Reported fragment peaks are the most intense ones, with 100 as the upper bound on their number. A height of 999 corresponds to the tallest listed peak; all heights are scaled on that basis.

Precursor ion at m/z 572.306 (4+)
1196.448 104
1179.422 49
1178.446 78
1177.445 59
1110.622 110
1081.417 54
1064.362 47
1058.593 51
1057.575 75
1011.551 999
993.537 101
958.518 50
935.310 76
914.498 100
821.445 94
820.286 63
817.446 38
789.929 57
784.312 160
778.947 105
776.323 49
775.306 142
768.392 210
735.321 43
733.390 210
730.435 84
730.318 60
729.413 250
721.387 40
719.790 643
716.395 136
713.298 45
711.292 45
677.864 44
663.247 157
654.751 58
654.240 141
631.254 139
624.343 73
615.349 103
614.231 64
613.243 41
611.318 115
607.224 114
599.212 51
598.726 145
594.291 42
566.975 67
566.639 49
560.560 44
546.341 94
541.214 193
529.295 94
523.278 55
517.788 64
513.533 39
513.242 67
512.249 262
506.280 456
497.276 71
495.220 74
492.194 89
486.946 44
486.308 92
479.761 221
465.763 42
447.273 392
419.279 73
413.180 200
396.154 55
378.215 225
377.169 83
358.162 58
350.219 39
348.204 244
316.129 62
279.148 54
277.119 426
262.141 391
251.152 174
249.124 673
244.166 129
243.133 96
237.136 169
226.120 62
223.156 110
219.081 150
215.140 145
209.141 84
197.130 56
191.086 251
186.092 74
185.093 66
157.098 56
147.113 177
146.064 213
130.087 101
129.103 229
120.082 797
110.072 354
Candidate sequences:
- MSPSNNVVPIHVPPTTENKPK (confidence 99%)
PTMs: none | Formula: C100H164N28O31S | Share of listed intensity explained: 40% | Backbone bonds with an ion: 14 of 20 | From protein: Ras-related protein Rab-11A (RAB11A, P62491) | Order not shown by the fragments: M1-S2, P3-N6, P9-I10, N18-K19
Matched peaks:
m/z 110.072: immonium H
m/z 129.103: y1-H2O
m/z 130.087: y1-NH3
m/z 147.113: y1
m/z 191.086: a2
m/z 219.081: b2
m/z 244.166: y2
m/z 348.204: internal PIH
m/z 350.219: internal IHV
m/z 413.180: internal PSNN
m/z 447.273: internal VPIH
m/z 486.308: y4
m/z 497.276: y9-H2O(2+)
m/z 506.280: y9(2+)
m/z 512.249: internal PSNNV
m/z 517.788: y19(4+)
m/z 611.318: internal PSNNVV
m/z 613.243: b6-H2O
m/z 614.231: b6-NH3
m/z 615.349: y5
m/z 624.343: y11(2+)
m/z 631.254: b6
m/z 713.298: b7-NH3
m/z 716.395: y6
m/z 729.413: y13(2+)
m/z 730.318: b7
m/z 778.947: y14(2+)
m/z 817.446: y7
m/z 914.498: y8
m/z 993.537: y9-H2O
m/z 1011.551: y9
m/z 1110.622: y10

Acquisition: This one is from Homo sapiens. Fragmentation used: HCD.